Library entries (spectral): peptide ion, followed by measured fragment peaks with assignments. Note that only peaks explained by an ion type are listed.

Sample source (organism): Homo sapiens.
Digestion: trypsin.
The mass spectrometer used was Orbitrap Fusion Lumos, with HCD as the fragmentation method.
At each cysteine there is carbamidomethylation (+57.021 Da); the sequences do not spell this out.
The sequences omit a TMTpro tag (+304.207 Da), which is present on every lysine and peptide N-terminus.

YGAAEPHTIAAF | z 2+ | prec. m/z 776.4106
110.072 8 Imm-H
207.124 13 internal-PH-28
235.119 22 internal-PH
318.156 10 internal-PHT-18
336.167 7 internal-PHT
468.278 5 b1
506.762 3 b7-18^2+
515.768 51 b7^2+
520.288 5 internal-PHTIA
525.300 4 b2
557.286 54 b8-18^2+
566.292 53 b8^2+
591.325 4 internal-PHTIAA
596.337 12 b3
613.829 18 b9-18^2+
622.834 8 b9^2+
649.347 6 b10-18^2+
658.352 18 b10^2+
667.374 21 b4
738.393 3 y7-18
756.403 4 y7
767.407 2 parent-18^2+
768.421 8 a5
796.416 100 b5
893.469 10 b6
Assignment confidence: 99%

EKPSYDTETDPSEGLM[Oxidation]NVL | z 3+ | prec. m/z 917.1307
262.086 14 internal-M[Oxidation]N
296.124 5 internal-TDP-18
314.135 4 internal-TDP
361.154 6 internal-M[Oxidation]NV
371.156 8 internal-PSEG
433.784 8 b2^2+
434.258 6 b1
607.358 5 b5^2+
664.871 22 b6^2+
715.395 6 b7^2+
779.917 17 b8^2+
821.435 4 b9-18^2+
830.440 13 b9^2+
866.559 7 b2
878.948 12 b10-18^2+
879.450 15 b10-18^2+ 13C
887.953 100 b10^2+
936.479 4 b11^2+
970.990 6 b12-18^2+
971.492 8 b12-17^2+
979.995 8 b12^2+
1035.511 5 b13-18^2+
1044.517 6 b13^2+
1045.018 10 b13^2+ 13C
1064.022 4 b14-18^2+
1073.027 20 b14^2+
1073.529 31 b14^2+ 13C
1129.569 4 b15^2+
1130.071 6 b15^2+ 13C
1328.734 3 b6
Assignment confidence: 99%

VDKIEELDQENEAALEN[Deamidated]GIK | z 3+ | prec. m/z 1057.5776
305.214 13 cleaved tag
404.283 15 b1
451.320 100 y1
519.310 27 b2
532.852 15 b4^2+
597.374 15 b5^2+
621.426 90 y3
661.895 25 b6^2+
718.438 18 b7^2+
736.453 50 y4
775.951 67 b8^2+
839.980 30 b9^2+
847.486 11 y5-18
865.496 52 y5
904.502 42 b10^2+
961.523 25 b11^2+
978.580 44 y6
1026.044 52 b12^2+
1049.617 40 y7
1051.912 13 parent-17^3+
1061.563 40 b13^2+
1088.569 9 b14-17^2+
1097.081 23 b14^2+
1097.583 48 b14^2+ 13C
1120.654 25 y8
1193.741 11 b5
1322.779 11 b6
1363.739 9 y10
1364.746 11 y10 13C
1550.895 12 b8
Assignment confidence: 99%